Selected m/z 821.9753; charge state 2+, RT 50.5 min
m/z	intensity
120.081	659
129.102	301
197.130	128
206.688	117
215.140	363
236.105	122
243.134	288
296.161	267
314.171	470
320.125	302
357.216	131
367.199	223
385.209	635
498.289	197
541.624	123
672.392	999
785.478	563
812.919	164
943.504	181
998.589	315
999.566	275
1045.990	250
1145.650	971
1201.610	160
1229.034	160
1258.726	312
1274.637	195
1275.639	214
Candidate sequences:
  EIAAIFNVLPDSILK (prob. 0.99)
Molecular formula: C77H127N17O22
Calculated monoisotopic mass: 1641.9342 Da
Intensity explained: 70%
Bond coverage: 7 of 14
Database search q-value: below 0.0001
Protein match: Tetratricopeptide TPR_1 repeat-containing protein (Celly_2829, F0RBJ6)
Residues: 587-601
Protein's organism: Cellulophaga lytica
Peak labels:
120.081	659	imm F
129.102	301	y1-18
197.130	128	n/a
206.688	117	n/a
215.140	363	a2
236.105	122	n/a
243.134	288	b2
296.161	267	b3-18
314.171	470	b3
320.125	302	n/a
357.216	131	a4
367.199	223	b4-18
385.209	635	b4
498.289	197	b5
541.624	123	n/a
672.392	999	y6
785.478	563	y7
812.919	164	n/a
943.504	181	n/a
998.589	315	y9
999.566	275	n/a
1045.990	250	n/a
1145.650	971	y10
1201.610	160	n/a
1229.034	160	n/a
1258.726	312	n/a
1274.637	195	n/a
1275.639	214	n/a

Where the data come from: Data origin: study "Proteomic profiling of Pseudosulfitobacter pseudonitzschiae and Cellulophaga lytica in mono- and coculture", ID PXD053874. Species in the dataset: Cellulophaga lytica and Pseudosulfitobacter pseudonitzschiae. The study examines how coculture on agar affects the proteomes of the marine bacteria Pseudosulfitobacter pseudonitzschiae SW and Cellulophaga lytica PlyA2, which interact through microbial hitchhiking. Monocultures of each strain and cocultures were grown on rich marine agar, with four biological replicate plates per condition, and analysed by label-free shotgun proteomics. Conditions of this sample: material: cells from agar colonies; medium: RMAR agar (1.2% agar). The proteins underwent trypsin digestion. The measurements used Orbitrap Exploris 480 as the mass spectrometer and HCD for fragmentation.